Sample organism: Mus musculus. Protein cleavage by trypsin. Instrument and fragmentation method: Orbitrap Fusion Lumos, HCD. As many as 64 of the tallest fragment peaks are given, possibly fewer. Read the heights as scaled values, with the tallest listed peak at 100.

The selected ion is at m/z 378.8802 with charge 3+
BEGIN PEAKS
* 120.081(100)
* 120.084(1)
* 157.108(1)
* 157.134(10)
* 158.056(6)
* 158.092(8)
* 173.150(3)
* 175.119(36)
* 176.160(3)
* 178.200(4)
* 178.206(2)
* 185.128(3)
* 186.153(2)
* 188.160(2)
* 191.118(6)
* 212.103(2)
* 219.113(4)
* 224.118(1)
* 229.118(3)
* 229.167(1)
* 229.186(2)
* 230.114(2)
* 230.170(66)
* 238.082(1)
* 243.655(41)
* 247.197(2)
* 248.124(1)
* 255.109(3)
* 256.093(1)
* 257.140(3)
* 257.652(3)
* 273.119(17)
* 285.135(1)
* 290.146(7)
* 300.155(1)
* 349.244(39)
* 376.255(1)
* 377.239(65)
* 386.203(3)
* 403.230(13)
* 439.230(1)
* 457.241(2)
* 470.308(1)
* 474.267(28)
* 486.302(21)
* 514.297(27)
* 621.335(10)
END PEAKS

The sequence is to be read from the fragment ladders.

The precursor at m/z 378.8802 with charge 3+ has a neutral mass of 1133.619 Da.

The y series is read from the C-terminus and starts from water plus a proton (19.018):
y1 175.119: +156.101 = R
y2 290.146: +115.027 = D
y3 403.230: +113.084 = L/I
y4 474.267: +71.037 = A
y5 621.335: +147.068 = F
From the last y ion to the whole peptide (MH+): 513.29 = possibly F + H, after taking off the terminal +229.16 (order not shown)

In the b series, reading runs from the N-terminus and begins at a proton (1.007):
b1 377.239: +376.232 = F with the terminal +229.16
b2 514.297: +137.058 = H

The matched peptide reads (+229.16)-FHFAIDR and has a calculated mass of 1133.618 Da. The mass differences alone cannot distinguish L from I.

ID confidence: 99%
Peak identities: immonium F 120.081, y_1-H2O 157.108, internal AI-CO 157.134, y_1-NH3 158.092, y_1 175.119, internal AI 185.128, internal FA-CO 191.118, internal FA 219.113, internal ID 229.118, tag ion 230.170, internal HF-CO 257.140, b_2++ 257.652, y_2-NH3 273.119, internal HF 285.135, y_2 290.146, internal AID 300.155, a_1 349.244, b_1 377.239, y_3-NH3 386.203, y_3 403.230, y_4-NH3 457.241, y_4 474.267, a_2 486.302, b_2 514.297, y_5 621.335